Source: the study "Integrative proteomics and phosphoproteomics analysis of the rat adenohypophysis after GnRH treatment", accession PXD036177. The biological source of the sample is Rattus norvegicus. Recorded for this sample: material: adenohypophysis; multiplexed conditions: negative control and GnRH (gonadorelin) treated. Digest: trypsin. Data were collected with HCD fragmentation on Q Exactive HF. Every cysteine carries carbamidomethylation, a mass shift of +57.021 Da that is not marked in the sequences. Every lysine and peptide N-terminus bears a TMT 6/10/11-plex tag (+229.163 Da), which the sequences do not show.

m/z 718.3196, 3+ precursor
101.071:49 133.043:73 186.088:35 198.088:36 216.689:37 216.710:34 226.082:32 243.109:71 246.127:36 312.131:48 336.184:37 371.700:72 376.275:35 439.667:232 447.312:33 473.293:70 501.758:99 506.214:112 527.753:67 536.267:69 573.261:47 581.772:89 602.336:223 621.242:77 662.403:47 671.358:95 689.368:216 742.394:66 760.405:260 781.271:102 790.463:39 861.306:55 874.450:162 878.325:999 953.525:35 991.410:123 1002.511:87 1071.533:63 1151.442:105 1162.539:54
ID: ATAESANQCLPCDCNGR (0.99)
Chemical formula: C80[13C]4H138N27[15N]O32S3
Source protein: Laminin subunit gamma-1 (Lamc1, F1MAA7)
Location: 329-345
Organism: Rattus norvegicus
Order not shown by the fragments: A1-A3, C14-R17
Ions assigned: {"101.071": "imm. Q", "133.043": "imm. C(cam)", "186.088": "internal AN", "243.109": "internal NQ", "439.667": "y7++", "473.293": "b3", "506.214": "y4", "602.336": "b4", "621.242": "y5", "671.358": "b5-H2O", "689.368": "b5", "742.394": "b6-H2O", "760.405": "b6", "781.271": "y6", "861.306": "y7-NH3", "874.450": "b7", "878.325": "y7", "991.410": "y8", "1002.511": "b8", "1151.442": "y9", "1162.539": "b9"}